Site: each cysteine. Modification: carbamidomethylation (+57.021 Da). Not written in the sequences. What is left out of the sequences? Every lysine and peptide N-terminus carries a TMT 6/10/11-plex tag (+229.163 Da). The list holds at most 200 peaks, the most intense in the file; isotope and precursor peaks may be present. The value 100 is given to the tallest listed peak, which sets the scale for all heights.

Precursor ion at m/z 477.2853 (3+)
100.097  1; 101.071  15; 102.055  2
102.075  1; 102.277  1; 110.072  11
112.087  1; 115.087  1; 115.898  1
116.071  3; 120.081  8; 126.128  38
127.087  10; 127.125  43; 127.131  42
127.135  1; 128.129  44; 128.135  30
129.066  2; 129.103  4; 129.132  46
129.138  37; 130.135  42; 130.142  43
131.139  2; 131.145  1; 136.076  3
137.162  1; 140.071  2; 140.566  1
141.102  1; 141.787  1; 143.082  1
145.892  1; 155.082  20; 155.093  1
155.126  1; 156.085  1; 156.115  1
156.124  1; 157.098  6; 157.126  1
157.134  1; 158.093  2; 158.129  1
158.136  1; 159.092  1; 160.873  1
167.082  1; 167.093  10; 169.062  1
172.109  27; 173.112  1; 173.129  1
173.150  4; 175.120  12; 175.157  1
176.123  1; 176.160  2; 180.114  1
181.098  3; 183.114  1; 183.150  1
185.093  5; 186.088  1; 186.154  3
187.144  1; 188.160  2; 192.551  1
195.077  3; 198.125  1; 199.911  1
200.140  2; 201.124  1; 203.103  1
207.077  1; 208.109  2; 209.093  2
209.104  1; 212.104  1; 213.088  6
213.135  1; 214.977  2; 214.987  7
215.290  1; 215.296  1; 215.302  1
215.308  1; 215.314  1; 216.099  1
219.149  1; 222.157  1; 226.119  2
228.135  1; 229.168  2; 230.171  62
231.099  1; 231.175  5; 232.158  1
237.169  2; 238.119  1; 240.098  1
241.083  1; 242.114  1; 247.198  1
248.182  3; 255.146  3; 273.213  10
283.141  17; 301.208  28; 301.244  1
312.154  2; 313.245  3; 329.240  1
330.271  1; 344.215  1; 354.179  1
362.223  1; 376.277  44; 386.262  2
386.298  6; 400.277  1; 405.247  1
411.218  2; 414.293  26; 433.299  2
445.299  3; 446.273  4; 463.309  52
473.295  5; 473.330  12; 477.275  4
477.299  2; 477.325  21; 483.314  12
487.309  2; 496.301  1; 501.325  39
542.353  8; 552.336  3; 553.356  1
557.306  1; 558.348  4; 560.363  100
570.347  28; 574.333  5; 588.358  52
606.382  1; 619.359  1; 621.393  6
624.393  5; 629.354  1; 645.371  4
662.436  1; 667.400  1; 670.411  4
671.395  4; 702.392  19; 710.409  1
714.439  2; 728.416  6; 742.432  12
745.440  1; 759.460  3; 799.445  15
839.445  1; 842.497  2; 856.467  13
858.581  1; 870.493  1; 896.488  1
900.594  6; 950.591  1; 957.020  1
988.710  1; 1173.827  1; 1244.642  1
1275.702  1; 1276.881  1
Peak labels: y1 +K (376.277), y2 +S (463.309), y2²⁺ (232.158), y3 +P (560.363), y5 +GQ (745.440), y6 +P (842.497), b1 +A (301.208), b2 +L (414.293), b3 +S (501.325), b4 +S (588.358), b6 +PG (742.432), b7 +Q (870.493), y2-H2O (445.299), y3-H2O (542.353), y4-H2O (670.411), y4-NH3 (671.395), y5-NH3 (728.416), b3-H2O (483.314), b4-H2O (570.347), b5-H2O (667.400), a1 (273.213), a2 (386.298), a3 (473.330), a6 (714.439), internal-PG-CO (127.087), internal-PG (155.082), internal-SP-CO (157.098), internal-GQ-CO (158.093), internal-SP-H2O (167.082), internal-LS-CO (173.129), internal-LS-H2O (183.114), internal-SP (185.093), internal-GQ (186.088), internal-QP-CO (198.125), internal-LS (201.124), internal-QP (226.119), internal-SPG (242.114), internal-PGQ (283.141), imm. Q (101.071), whole tag (230.171), tag reporter (126.128), tag reporter (127.125), tag reporter (127.131), tag reporter (127.135), tag reporter (128.129), tag reporter (128.135), tag reporter (129.132), tag reporter (129.138), tag reporter (130.135), tag reporter (130.142), tag reporter (131.139), tag reporter (131.145), imm. Q isotope (102.075), internal-PG isotope (156.085), whole tag isotope (231.175)
Potential peptides:
1. ALSSPGQPSK (99%)
Modifications: only the fixed ones
Precursor mass error: -0.1 ppm
Backbone bonds with an ion: 9 of 9
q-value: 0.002
From protein: Mothers against decapentaplegic homolog 5 (SMAD5, Q99717)
Location: 55-64
Taxon: Homo sapiens
Precursor neutral mass: 1428.834 Da

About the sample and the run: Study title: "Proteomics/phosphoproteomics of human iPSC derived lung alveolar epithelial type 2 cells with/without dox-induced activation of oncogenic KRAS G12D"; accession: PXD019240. Sample from Homo sapiens. Sample conditions: strain: iPSC line with NKX2-1 GFP and SFTPC tdTomato reporters; material: iPSC-derived alveolar epithelial type 2 cells; genotype: doxycycline-inducible KRAS G12D in AAVS1; extract: whole proteome; tmt mix: doxycycline vs vehicle. The sample was digested using trypsin. Run on Q Exactive HF-X. Fragment peaks have been charge-reduced to 1+ wherever their charge could be determined.